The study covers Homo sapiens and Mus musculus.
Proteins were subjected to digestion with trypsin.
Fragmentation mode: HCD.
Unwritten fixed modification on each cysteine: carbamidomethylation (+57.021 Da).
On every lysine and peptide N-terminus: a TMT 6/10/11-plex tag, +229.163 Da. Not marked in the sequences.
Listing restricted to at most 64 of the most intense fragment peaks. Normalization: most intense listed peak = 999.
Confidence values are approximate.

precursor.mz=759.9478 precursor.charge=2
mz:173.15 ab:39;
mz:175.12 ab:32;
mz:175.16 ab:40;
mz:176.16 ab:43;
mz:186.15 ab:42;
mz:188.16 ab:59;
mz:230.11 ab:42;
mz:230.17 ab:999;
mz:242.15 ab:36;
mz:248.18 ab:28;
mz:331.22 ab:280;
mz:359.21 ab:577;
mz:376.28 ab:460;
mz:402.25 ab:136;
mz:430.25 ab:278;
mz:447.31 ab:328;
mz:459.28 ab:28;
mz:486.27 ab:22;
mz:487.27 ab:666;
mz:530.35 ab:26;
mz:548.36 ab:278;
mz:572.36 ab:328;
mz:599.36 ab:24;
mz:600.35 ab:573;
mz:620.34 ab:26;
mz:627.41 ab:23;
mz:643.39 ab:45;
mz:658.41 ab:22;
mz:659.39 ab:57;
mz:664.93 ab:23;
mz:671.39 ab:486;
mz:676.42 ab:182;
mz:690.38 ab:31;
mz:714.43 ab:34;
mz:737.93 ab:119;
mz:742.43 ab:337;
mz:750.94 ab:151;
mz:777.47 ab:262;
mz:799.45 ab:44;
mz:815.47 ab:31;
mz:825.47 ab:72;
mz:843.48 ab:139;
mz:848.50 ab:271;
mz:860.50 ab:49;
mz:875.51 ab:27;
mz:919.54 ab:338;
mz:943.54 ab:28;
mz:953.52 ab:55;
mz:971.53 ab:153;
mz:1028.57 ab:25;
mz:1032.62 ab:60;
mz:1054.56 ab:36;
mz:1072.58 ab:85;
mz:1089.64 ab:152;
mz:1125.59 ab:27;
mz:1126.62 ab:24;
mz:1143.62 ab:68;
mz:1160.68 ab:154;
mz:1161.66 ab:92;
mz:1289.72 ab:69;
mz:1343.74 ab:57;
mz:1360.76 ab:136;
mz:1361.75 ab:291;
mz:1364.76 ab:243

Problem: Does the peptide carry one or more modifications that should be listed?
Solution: No modifications to list.

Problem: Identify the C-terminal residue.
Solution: That is lysine (K).

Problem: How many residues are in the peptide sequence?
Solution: A total of 11 residues.

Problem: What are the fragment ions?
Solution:
- y1, 376.28
- y2, 447.31
- y3, 548.36
- y4, 676.42
- y5, 777.47
- y6, 848.50
- y7, 919.54
- y8, 1032.62
- y9, 1089.64
- y10, 1160.68
- b1, 359.21
- b2, 430.25
- b3, 487.27
- b4, 600.35
- b5, 671.39
- b6, 742.43
- b7, 843.48
- b8, 971.53
- b9, 1072.58
- b10, 1143.62
- y3-H2O, 530.35
- y4-H2O, 658.41
- y4-NH3, 659.39
- b7-H2O, 825.47
- b8-H2O, 953.52
- b9-H2O, 1054.56
- a1, 331.22
- a2, 402.25
- a3, 459.28
- a4, 572.36
- a5, 643.39
- a6, 714.43
- a8, 943.54
- precursor-H2O(2+), 750.94
- int TQ, 230.11
- int AGI, 242.15
- tag ion, 230.17

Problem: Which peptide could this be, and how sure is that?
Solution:
* EAGIAATQTAK (prob. 0.99)

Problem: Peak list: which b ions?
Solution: b1, b2, b3, b4, b5, b6, b7, b8, b9 and b10.